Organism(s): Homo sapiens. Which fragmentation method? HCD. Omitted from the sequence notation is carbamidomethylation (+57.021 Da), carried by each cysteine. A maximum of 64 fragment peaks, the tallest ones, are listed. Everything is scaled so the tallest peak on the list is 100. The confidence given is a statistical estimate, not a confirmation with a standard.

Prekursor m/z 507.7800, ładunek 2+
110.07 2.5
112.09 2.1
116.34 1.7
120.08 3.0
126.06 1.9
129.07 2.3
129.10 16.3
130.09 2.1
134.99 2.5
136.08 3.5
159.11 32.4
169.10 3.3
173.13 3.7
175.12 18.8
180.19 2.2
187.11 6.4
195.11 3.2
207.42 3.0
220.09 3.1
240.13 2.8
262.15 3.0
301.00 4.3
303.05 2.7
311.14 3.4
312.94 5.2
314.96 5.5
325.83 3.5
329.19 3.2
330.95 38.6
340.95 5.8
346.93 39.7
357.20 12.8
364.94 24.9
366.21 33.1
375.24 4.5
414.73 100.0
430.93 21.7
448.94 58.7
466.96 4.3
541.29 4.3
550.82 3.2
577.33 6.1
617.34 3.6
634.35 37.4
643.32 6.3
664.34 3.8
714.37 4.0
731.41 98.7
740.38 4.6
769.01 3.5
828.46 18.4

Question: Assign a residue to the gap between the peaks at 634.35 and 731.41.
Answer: The gap amounts to 97.06; the matching residue is proline (P) at residue mass 97.05.

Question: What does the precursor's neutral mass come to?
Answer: 1013.545 Da, calculated as (m/z − 1.00728) × 2.

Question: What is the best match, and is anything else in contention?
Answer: SVPPGTTISR
Confidence in the match: fairly confident, 90%

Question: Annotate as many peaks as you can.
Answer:
* 112.09 = imm(R-NH3)
* 159.11 = a2
* 169.10 = b2-H2O
* 175.12 = y1
* 187.11 = b2
* 195.11 = internal PP
* 262.15 = y2
* 357.20 = y7-H2O++
* 366.21 = y7++
* 375.24 = y3
* 414.73 = y8++
* 577.33 = y5
* 634.35 = y6
* 731.41 = y7
* 828.46 = y8

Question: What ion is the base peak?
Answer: m/z 414.73 is identified as y8++, representing the last 8 residues (PPGTTISR), charge 2+.